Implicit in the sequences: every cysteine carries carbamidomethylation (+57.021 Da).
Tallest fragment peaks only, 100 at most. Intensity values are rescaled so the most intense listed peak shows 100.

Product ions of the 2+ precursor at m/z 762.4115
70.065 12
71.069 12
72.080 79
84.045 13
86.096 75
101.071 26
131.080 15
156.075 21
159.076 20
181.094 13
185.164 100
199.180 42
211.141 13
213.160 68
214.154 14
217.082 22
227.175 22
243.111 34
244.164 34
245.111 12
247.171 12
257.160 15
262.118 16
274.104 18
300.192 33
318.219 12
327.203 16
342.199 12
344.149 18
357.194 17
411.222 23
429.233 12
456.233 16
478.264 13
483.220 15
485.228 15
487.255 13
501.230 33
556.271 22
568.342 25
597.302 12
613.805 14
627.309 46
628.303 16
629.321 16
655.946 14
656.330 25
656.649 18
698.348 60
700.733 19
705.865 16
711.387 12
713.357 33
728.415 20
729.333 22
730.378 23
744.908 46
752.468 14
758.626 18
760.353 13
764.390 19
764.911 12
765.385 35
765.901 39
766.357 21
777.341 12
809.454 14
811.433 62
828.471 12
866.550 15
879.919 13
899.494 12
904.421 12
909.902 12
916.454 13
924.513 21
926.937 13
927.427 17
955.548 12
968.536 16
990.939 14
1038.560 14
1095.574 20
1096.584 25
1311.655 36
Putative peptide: LVSEGNILAAAELSH
Certainty: probable
Formula: C66H110N18O23 | Monoisotopic mass: 1522.7991 Da | Precursor mass error: +6.1 ppm | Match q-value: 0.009 | Observed mass: 1522.808 Da | Termini: one end was not made by the enzyme
Assignments: 156.08 y1 +H, 243.11 y2 +S, 485.23 y4 +EL, 556.27 y5 +A, 627.31 y6 +A, 698.35 y7 +A, 811.43 y8 +L, 924.51 y9 +I, 1038.56 y10 +N, 1095.57 y11 +G, 1311.66 y13 +SE, 656.33 y13^2+, 705.87 y14^2+ +V, 213.16 b2 +LV, 300.19 b3 +S, 429.23 b4 +E, 968.54 b10, 411.22 b4-H2O, 809.45 b8-NH3, 185.16 a2, 199.18 int IL-CO, 217.08 int SE, 227.18 int IL, 274.10 int SEG, 327.20 int LAAA, 72.08 Imm-V, 84.05 Imm-E-H2O, 86.10 Imm-L/I, 1096.58 y11 13C

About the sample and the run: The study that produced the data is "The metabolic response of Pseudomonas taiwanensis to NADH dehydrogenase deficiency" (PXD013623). The sample originates from Pseudomonas taiwanensis. Conditions of this sample: strain: VLB120; material: cells. Protease for the digest: trypsin. What were the spectra measured on? 6550 iFunnel Q-TOF LC/MS.